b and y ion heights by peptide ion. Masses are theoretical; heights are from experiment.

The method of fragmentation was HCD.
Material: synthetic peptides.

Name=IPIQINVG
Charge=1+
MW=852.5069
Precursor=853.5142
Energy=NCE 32
# m/z (Th)|I(rel)|Annotation
211.144|29|b2
289.151|2|y3
324.228|13|b3
452.287|100|b4
530.293|4|y5
565.371|25|b5
679.414|27|b6
740.430|8|y7
778.482|16|b7

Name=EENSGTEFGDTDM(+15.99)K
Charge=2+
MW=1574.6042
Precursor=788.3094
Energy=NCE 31
# m/z (Th)|I(rel)|Annotation
147.113|12|y1
259.092|39|b2
294.148|62|y2
373.135|14|b3
409.175|18|y3
460.167|7|b4
510.223|46|y4
517.189|4|b5
625.250|19|y5
682.271|93|y6
829.340|100|y7
958.382|47|y8
1059.430|34|y9
1116.451|57|y10
1203.483|26|y11
1317.526|15|y12

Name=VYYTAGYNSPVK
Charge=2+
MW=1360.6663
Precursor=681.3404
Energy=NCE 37
# m/z (Th)|I(rel)|Annotation
147.113|26|y1
246.181|11|y2
263.139|84|b2
343.234|100|y3
426.202|5|b3
430.266|52|y4
544.309|28|y5
707.372|13|y6
764.394|58|y7
835.431|53|y8
936.479|47|y9
1099.542|33|y10
1262.605|3|y11

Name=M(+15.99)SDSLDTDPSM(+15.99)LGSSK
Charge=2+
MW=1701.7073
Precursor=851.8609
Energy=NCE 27
# m/z (Th)|I(rel)|Annotation
147.113|3|y1
234.145|7|y2
235.075|24|b2
321.177|6|y3
350.102|8|b3
378.198|22|y4
437.134|18|b4
491.282|13|y5
550.218|8|b5
638.318|5|y6
665.245|8|b6
677.314|2|y13²⁺
725.350|5|y7
766.292|3|b7
778.343|4|y15²⁺
822.403|100|y8
881.319|15|b8
937.430|16|y9
1038.477|25|y10
1153.504|37|y11
1212.439|3|b11
1266.588|17|y12
1325.524|4|b12
1353.620|9|y13
1468.647|9|y14
1555.679|6|y15

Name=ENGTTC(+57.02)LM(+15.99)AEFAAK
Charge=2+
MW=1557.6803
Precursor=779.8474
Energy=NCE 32
# m/z (Th)|I(rel)|Annotation
147.113|47|y1
218.150|72|y2
244.093|25|b2
289.187|66|y3
301.114|16|b3
402.162|8|b4
436.255|100|y4
448.731|3|y8²⁺
503.210|6|b5
528.746|20|y9²⁺
565.298|47|y5
579.270|13|y10²⁺
636.335|94|y6
663.240|3|b6
783.371|99|y7
896.455|87|y8
923.360|3|b8
994.397|2|b9
1056.485|94|y9
1123.439|3|b10
1157.533|75|y10
1258.581|16|y11
1315.602|20|y12

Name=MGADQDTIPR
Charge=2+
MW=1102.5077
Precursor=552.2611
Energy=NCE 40
# m/z (Th)|I(rel)|Annotation
175.119|26|y1
189.069|86|b2
260.106|25|b3
272.172|100|y2
375.133|10|b4
385.256|16|y3
486.303|95|y4
601.330|50|y5
729.389|58|y6
844.416|40|y7
915.453|21|y8
972.474|78|y9

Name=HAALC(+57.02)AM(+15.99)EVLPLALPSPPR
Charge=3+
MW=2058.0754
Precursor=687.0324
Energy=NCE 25
# m/z (Th)|I(rel)|Annotation
175.119|1|y1
209.103|1|b2
277.158|12|y5²⁺
312.650|2|b6²⁺
333.700|2|y6²⁺
369.224|5|y3
386.167|9|b7²⁺
393.224|2|b4
450.689|40|b8²⁺
456.257|3|y4
474.287|40|y9²⁺
500.223|38|b9²⁺
530.829|6|y10²⁺
553.309|87|y5
556.765|18|b10²⁺
605.291|15|b11²⁺
624.292|7|b6
661.833|10|b12²⁺
666.393|20|y6
697.352|13|b13²⁺
737.430|19|y7
771.328|7|b7
850.515|5|y8
900.370|31|b8
947.567|100|y9
999.439|39|b9
1060.651|12|y10
1112.523|53|b10
1393.697|2|b13
1506.781|2|b14

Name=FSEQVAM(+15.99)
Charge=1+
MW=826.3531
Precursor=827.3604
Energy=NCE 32
# m/z (Th)|I(rel)|Annotation
166.053|56|y1
235.108|41|b2
237.090|82|y2
336.159|33|y3
364.150|23|b3
464.217|32|y4
492.209|100|b4
591.277|37|b5

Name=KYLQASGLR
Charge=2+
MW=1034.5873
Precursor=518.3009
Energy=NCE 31
# m/z (Th)|I(rel)|Annotation
175.119|8|y1
292.166|11|b2
345.224|4|y3
405.250|7|b3
432.257|11|y4
503.294|30|y5
631.352|50|y6
744.436|100|y7
861.483|2|b8
907.500|82|y8

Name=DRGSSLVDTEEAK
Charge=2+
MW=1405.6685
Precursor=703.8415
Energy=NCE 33
# m/z (Th)|I(rel)|Annotation
147.113|73|y1
218.150|100|y2
272.135|12|b2
347.193|19|y3
415.704|8|b8²⁺
452.735|8|y8²⁺
466.228|12|b9²⁺
496.251|8|y9²⁺
503.221|8|b5
530.749|8|b10²⁺
577.283|31|y5
595.270|8|b11²⁺
616.305|42|b6
646.328|54|y12²⁺
692.310|8|y6
715.373|42|b7
830.400|81|b8
931.448|15|b9
991.494|8|y9
1060.491|42|b10
1189.533|69|b11
1260.570|27|b12

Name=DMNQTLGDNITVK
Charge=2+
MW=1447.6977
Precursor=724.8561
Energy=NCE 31
# m/z (Th)|I(rel)|Annotation
147.113|28|y1
246.181|15|y2
247.075|26|b2
347.229|40|y3
361.118|17|b3
460.313|7|y4
489.176|9|b4
574.356|25|y5
590.224|10|b5
689.383|11|y6
703.308|2|b6
746.404|100|y7
859.488|74|y8
960.536|70|y9
1088.595|10|y10
1202.638|10|y11

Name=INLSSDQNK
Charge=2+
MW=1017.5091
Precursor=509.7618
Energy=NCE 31
# m/z (Th)|I(rel)|Annotation
147.113|9|y1
228.134|96|b2
261.156|15|y2
341.218|8|b3
389.214|12|y3
396.198|1|y7²⁺
428.250|1|b4
504.241|11|y4
591.273|44|y5
678.305|100|y6
791.389|90|y7
905.432|73|y8

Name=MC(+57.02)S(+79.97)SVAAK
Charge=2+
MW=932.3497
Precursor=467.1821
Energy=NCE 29
# m/z (Th)|I(rel)|Annotation
147.113|87|y1
218.150|64|y2
289.187|86|y3
292.078|60|b2
388.255|20|y4
401.662|99|y7²⁺
459.077|10|b3
475.287|39|y5
642.286|90|y6
802.316|100|y7

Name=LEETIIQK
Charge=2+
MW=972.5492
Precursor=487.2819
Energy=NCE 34
# m/z (Th)|I(rel)|Annotation
147.113|26|y1
243.134|68|b2
275.171|51|y2
372.177|7|b3
388.255|62|y3
473.224|20|b4
501.340|20|y4
586.308|8|b5
602.387|38|y5
731.430|100|y6
860.472|65|y7